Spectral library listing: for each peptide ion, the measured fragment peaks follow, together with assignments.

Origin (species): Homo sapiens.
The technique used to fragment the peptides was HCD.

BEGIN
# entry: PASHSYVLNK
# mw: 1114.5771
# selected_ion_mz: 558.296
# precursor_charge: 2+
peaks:
[110.072, 63] = H immonium
[120.081, 14]
[129.103, 100] = y1-H2O
[130.087, 29] = y1-NH3
[136.076, 9] = Y immonium
[141.103, 51] = a2
[147.113, 39] = y1
[169.098, 51] = b2
[175.119, 10]
[197.104, 8] = internal SH-CO
[209.092, 21]
[225.099, 49] = internal SH
[226.119, 59]
[244.129, 38] = y2-NH3
[251.103, 8] = internal SY
[256.128, 23] = b3
[261.156, 88] = y2
[294.120, 10] = internal SHS-H2O
[306.118, 8]
[308.148, 10]
[312.131, 9] = internal SHS
[322.145, 19] = b6++
[324.130, 8]
[347.183, 8]
[350.170, 19] = internal SYV
[357.680, 9]
[365.194, 16] = a4
[374.241, 32] = y3
[393.189, 24] = b4
[397.735, 21]
[421.730, 9] = y7-H2O++
[429.190, 9]
[430.736, 31] = y7++
[445.253, 15]
[457.183, 21]
[462.211, 19] = b5-H2O
[465.246, 24] = y8-H2O++
[473.305, 8] = y4
[474.252, 30] = y8++
[480.218, 22] = b5
[487.231, 20] = internal HSYV
[509.769, 21] = y9++
[549.290, 18] = parent-H2O++
[556.255, 10]
[574.259, 21]
[600.315, 8]
[615.287, 10] = a6
[625.274, 46] = b6-H2O
[636.373, 21] = y5
[643.286, 48] = b6
[645.296, 20]
[657.411, 33]
[687.350, 18]
[714.355, 22] = a7
[723.404, 68] = y6
[724.342, 22] = b7-H2O
[742.354, 79] = b7
[758.383, 8]
[855.436, 23] = b8
[860.459, 23] = y7
[861.484, 8]
[947.506, 33] = y8
[948.492, 9]
[1018.528, 20] = y9
END
Confidence in the match: 0.99

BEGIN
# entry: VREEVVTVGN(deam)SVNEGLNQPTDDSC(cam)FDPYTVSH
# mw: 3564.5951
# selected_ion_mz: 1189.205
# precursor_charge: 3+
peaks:
[156.077, 40] = y1
[225.098, 16] = y2-H2O
[243.108, 69] = y2
[301.114, 14] = internal NEG
[314.135, 12] = internal PTD
[342.177, 18] = y3
[414.198, 15] = internal NEGL
[429.161, 14] = internal PTDD
[443.224, 30] = y4
[514.260, 18] = b4
[516.191, 10] = internal PTDDS
[548.271, 14] = internal PYTVS
[613.328, 22] = b5
[684.400, 18] = a6
[685.327, 14] = y6-H2O
[703.340, 100] = y6
[712.398, 61] = b6
[795.432, 10] = b7-H2O
[813.446, 28] = b7
[818.368, 32] = y7
[884.522, 23] = a8
[912.514, 53] = b8
[938.320, 31]
[939.310, 12]
[969.537, 24] = b9
[1084.564, 52] = b10
[1125.459, 10] = y9
[1171.580, 26] = b11
[1212.481, 15]
[1242.651, 18]
[1270.661, 23] = b12
[1327.509, 10] = y11
[1384.682, 15]
[1442.542, 11] = y12
[1513.720, 13]
[1640.651, 45] = y14
[1642.628, 16]
[1797.867, 11]
[1897.907, 10]
[1926.904, 12]
END
Confidence in the match: 0.98

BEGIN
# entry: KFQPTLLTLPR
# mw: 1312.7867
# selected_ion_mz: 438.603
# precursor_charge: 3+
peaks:
[115.087, 3]
[120.081, 7] = F immonium
[129.102, 10]
[140.082, 5]
[142.123, 3]
[158.092, 4] = y1-NH3
[159.092, 2]
[165.102, 2]
[169.134, 6]
[171.113, 7] = internal PT-CO
[175.119, 22] = y1
[181.097, 9] = internal PT-H2O
[187.144, 16] = internal TL-CO
[195.113, 7]
[197.129, 3] = internal TL-H2O
[199.108, 4] = internal PT
[199.180, 3]
[201.123, 20]
[212.139, 11]
[215.139, 7] = internal TL
[254.161, 3] = y2-H2O
[255.145, 37] = y2-NH3
[258.160, 3] = b2-H2O
[270.153, 5]
[272.172, 43] = y2
[276.135, 6] = internal FQ
[276.170, 5] = b2
[278.666, 4]
[292.663, 5] = b5-H2O++
[294.181, 5] = internal PTL-H2O
[309.155, 2]
[310.212, 3]
[312.191, 5] = internal PTL
[324.662, 2]
[353.160, 2]
[359.208, 4]
[368.230, 3] = y3-NH3
[369.192, 2]
[371.169, 3]
[385.256, 25] = y3
[386.218, 14] = b3-H2O
[387.202, 11] = b3-NH3
[404.229, 18] = b3
[442.278, 7]
[468.293, 3] = y4-H2O
[486.303, 100] = y4
[496.288, 7]
[499.303, 2]
[500.287, 2]
[551.261, 3]
[567.294, 2]
[581.377, 18] = y5-H2O
[584.319, 19] = b5-H2O
[587.361, 2]
[599.387, 35] = y5
[602.329, 9] = b5
[630.386, 3]
[648.317, 8]
[694.461, 9] = y6-H2O
[697.404, 9] = b6-H2O
[698.395, 6]
[712.471, 11] = y6
[715.413, 18] = b6
[892.566, 2] = y8-H2O
END
Confidence in the match: 0.99